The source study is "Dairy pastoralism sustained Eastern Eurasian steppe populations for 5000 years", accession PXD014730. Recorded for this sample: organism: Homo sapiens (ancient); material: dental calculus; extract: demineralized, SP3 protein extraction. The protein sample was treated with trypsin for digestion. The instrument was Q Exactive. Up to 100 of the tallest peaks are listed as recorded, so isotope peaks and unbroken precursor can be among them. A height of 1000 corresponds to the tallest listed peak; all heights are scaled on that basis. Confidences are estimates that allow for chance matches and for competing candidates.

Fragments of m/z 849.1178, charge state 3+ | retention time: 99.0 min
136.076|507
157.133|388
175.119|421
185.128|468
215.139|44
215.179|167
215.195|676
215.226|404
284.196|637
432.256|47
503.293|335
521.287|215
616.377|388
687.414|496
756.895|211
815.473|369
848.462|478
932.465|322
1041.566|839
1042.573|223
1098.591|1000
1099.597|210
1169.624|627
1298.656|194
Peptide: ALVVADLPFGTYEAGPEQALASAVR, 0.99
PTMs: none | Chemical formula: C115H181N29O36 | Theoretical neutral mass: 2544.3224 Da | Mass error: +3.6 ppm | Matched intensity: 78% | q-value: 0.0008 | Order taken from the database: A1-L2, V4-L7, P8-E13, P16-E17, S22-V24
Ions assigned:
Imm-Y: 136.076
a2: 157.133
y1: 175.119
b2: 185.128
b3: 284.196
y4: 432.256
y5: 503.293
y10^2: 521.287
y6: 616.377
y7: 687.414
y8: 815.473
y18^2: 932.465
y10: 1041.566
y10 isotope: 1042.573
y11: 1098.591
y11 isotope: 1099.597
y12: 1169.624